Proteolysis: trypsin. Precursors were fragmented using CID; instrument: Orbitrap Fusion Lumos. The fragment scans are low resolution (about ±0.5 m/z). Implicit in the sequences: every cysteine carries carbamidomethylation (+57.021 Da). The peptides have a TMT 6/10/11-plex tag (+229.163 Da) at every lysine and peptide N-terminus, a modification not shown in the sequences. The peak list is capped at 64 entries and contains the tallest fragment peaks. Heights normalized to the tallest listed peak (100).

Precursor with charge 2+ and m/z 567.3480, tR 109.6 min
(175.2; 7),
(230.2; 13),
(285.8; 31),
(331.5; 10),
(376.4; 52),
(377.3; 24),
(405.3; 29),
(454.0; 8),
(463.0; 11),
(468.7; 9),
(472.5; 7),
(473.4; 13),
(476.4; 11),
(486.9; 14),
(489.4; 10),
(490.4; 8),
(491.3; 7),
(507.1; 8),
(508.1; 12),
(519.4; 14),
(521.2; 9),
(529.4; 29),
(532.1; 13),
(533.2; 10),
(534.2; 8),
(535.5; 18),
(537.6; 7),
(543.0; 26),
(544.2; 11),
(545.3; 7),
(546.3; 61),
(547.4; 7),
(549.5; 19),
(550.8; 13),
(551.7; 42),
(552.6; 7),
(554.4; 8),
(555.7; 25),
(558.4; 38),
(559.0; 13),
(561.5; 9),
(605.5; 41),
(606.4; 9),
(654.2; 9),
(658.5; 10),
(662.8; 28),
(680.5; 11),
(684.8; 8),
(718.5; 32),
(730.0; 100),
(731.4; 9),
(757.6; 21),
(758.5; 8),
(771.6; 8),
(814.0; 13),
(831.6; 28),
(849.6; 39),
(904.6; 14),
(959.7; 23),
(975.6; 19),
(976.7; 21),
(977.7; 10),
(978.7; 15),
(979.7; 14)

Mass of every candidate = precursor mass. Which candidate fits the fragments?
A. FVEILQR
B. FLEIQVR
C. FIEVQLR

The answer is FVEILQR, option A. b and y ion matches: 10 for A, 5 for B and 6 for C.

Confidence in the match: firm
Peak identities: 605.5: b3 | 558.4: precursor-H2O 2+ | 718.5: b4 | 529.4: y4 | 831.6: b5 | 377.3: b1 | 959.7: b6 | 757.6: y6 | 476.4: b2 | 658.5: y5 | 606.4: b3 isotope | 758.5: y6 isotope | 175.2: y1